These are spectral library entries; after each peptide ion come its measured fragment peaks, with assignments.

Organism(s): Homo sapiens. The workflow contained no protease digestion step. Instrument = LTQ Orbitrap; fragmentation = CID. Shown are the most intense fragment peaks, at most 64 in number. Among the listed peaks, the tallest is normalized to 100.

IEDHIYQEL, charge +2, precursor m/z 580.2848
514.738:100.0 [b8++], 563.327:99.3, 899.426:78.6 [b7+], 1028.468:50.7 [b8+], 571.775:48.2 [prec-NH3++]
571.281:43.5 [prec-H2O++], 771.367:33.2 [b6+], 243.134:27.4 [b2+], 506.226:21.7 [b8-NH3++], 500.741:20.0
608.304:16.8 [b5+], 915.384:15.2, 557.282:12.5, 458.374:11.2, 505.733:10.3 [b8-H2O++]
458.195:8.0, 552.266:8.0 [y4+], 371.193:8.0 [y3-H2O+], 562.765:7.5, 450.216:7.2 [b7++]
917.435:7.0 [y7+], 539.782:6.5, 492.228:6.5, 389.202:6.4 [y3+], 562.340:5.2
261.145:5.2 [y2+], 197.128:5.1, 564.074:4.9, 624.263:4.8, 358.068:4.6
786.344:4.4, 570.756:4.3, 357.067:4.2, 597.685:4.2, 552.815:4.1
562.272:3.9, 356.071:3.9, 1011.443:3.8 [b8-NH3+], 582.135:3.7, 848.380:3.6
521.773:3.4, 258.108:3.3 [int(QE)], 898.359:3.3, 562.681:3.2, 573.124:3.2
586.187:3.2, 571.644:3.2, 599.335:3.2, 608.517:3.1, 587.457:3.0
292.129:2.9 [int(YQ)], 570.628:2.9, 628.754:2.9, 590.177:2.9, 646.171:2.9
413.320:2.8, 495.220:2.8 [b4+], 609.879:2.8, 600.636:2.8, 412.321:2.7
588.385:2.7, 571.697:2.7, 602.907:2.7, 882.403:2.7 [b7-NH3+]
Est. probability: 0.99

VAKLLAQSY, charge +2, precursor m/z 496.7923
525.376:100.0 [b5+], 468.209:65.5 [y4+], 724.472:61.8 [b7+], 269.113:43.3 [y2+], 442.738:37.0
440.722:33.9, 811.504:32.5 [b8+], 487.787:31.3 [prec-H2O++], 822.472:28.7 [y7+], 596.413:22.3 [b6+]
450.198:19.2 [y4-H2O+], 182.081:18.8 [y1+], 694.377:14.4 [y6+], 397.171:11.4 [y3+], 468.724:11.3
424.727:11.1, 412.291:10.3 [b4+], 581.293:10.2 [y5+], 780.424:9.5, 486.728:7.0
452.722:6.9, 458.732:6.3, 406.255:6.1 [b8++], 397.250:5.9 [b8-H2O++], 200.103:5.9 [int(AQ)]
762.419:5.7, 165.055:5.7, 379.161:5.6 [y3-H2O+], 299.207:5.0 [b3+], 740.467:4.9
639.420:4.4, 171.113:4.3 [b2+], 707.444:4.3 [b7-NH3+], 479.275:4.2, 223.107:4.2
365.218:4.1, 487.242:4.1, 514.023:4.0, 251.102:3.9 [y2-H2O+], 810.417:3.9
473.788:3.9, 893.511:3.7 [y8+], 287.134:3.7 [int(AQS)], 422.710:3.6, 392.257:3.5
431.213:3.2, 487.751:3.2, 380.144:3.2 [y3-NH3+], 253.118:3.1, 470.734:3.0
514.710:3.0, 397.280:2.5, 425.201:2.5, 478.724:2.5, 399.260:2.4
568.378:2.4, 464.784:2.4, 793.491:2.4 [b8-H2O+], 514.757:2.3, 478.778:2.3
355.270:2.2 [int(KLL)], 473.717:2.2, 451.182:2.2 [y4-NH3+], 418.228:2.1
Est. probability: 0.99